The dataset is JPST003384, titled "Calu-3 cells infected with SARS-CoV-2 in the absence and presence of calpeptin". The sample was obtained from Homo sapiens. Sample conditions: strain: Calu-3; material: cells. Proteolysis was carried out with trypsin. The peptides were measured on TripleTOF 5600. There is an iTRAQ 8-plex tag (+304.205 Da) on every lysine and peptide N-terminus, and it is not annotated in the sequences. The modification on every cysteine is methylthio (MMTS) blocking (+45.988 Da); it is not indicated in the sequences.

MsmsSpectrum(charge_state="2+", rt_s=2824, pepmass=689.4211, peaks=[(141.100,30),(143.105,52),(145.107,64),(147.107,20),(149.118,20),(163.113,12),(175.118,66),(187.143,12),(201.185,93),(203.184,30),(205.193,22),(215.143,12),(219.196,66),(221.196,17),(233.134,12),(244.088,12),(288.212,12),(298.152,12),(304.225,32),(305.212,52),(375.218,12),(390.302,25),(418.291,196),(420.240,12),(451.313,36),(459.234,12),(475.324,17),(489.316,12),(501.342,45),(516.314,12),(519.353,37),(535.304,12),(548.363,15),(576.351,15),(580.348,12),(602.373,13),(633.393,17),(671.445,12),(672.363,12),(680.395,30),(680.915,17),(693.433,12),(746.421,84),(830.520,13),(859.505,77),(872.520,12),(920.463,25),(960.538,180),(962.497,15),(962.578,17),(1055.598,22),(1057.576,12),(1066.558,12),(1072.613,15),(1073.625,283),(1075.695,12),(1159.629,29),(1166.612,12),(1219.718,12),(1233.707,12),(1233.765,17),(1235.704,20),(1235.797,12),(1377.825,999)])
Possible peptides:
#1 LTIGSNLSIR (prob. 99%)
Modifications: only the fixed ones; Molecular formula: C53[13C]7H108N17[15N]O18; Monoisotopic mass: 1376.8294 Da; Matched intensity: 36%; Backbone bonds with an ion: 5 of 9; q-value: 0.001; Protein match: X-ray repair cross-complementing protein 5 (XRCC5, P13010); Residues: 251-260; Measured neutral mass: 1376.828 Da; Order not fixed by the main ion series: G4-S5, N6-I9
Explained peaks: y1 at 175.12, y5 at 602.37, y7 at 746.42, y8 at 859.51, y9 at 960.54, b1 at 418.29, b2 at 519.35, y6-NH3 at 672.36, b2-H2O at 501.34, b4-H2O at 671.45, b6-H2O at 872.52, b8-H2O at 1072.61, b8-NH3 at 1073.63, a1 at 390.30, parent-NH3²⁺ at 680.92, whole tag at 305.21